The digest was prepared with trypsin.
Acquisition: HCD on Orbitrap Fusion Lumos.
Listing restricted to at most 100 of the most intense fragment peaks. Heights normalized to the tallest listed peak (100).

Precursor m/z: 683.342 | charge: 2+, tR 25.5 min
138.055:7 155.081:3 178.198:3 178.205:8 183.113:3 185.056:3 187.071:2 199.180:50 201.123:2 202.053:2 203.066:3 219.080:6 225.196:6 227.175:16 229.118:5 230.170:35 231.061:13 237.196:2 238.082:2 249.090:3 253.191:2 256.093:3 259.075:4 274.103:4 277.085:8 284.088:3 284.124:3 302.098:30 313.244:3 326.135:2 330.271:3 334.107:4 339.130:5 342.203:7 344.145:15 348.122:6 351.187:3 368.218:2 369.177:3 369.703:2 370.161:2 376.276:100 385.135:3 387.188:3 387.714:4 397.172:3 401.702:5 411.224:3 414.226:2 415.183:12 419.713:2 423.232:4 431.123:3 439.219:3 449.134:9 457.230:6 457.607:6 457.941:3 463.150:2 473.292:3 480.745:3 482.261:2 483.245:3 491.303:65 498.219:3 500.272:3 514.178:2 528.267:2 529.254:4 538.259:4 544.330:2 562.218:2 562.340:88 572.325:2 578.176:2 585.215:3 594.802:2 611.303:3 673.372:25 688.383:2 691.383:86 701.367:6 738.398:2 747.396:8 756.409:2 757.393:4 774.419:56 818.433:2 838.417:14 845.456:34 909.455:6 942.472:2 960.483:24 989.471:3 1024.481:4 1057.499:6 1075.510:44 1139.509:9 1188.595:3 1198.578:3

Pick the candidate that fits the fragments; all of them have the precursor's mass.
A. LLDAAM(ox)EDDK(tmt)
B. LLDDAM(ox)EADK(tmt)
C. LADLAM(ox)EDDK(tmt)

LLDDAM(ox)EADK(tmt) (B). Matched b and y ions: 6 for A, 13 for B and 2 for C.

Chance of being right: 99%
Marked peaks:
376.276 → y1
491.303 → y2
562.340 → y3
691.383 → y4
838.417 → y5
419.713 → y5²⁺
909.455 → y6
1024.481 → y7
1139.509 → y8
227.175 → b2
342.203 → b3
457.230 → b4
528.267 → b5
473.292 → y2-H2O
544.330 → y3-H2O
673.372 → y4-H2O
774.419 → y5-CH4SO
387.714 → y5-CH4SO²⁺
845.456 → y6-CH4SO
960.483 → y7-CH4SO
1075.510 → y8-CH4SO
1188.595 → y9-CH4SO
439.219 → b4-H2O
611.303 → b6-CH4SO
199.180 → a2
500.272 → a5
187.071 → DA internal
201.123 → LD-CO internal
203.066 → DD-CO internal
219.080 → AM(ox) internal
229.118 → LD internal
231.061 → DD internal
249.090 → M(ox)E-CO internal
259.075 → M(ox)E-H2O internal
277.085 → M(ox)E internal
302.098 → DDA internal
334.107 → DAM(ox) internal
344.145 → LDD internal
348.122 → AM(ox)E internal
415.183 → LDDA internal
449.134 → DDAM(ox) internal
463.150 → DAM(ox)E internal
230.170 → tag ion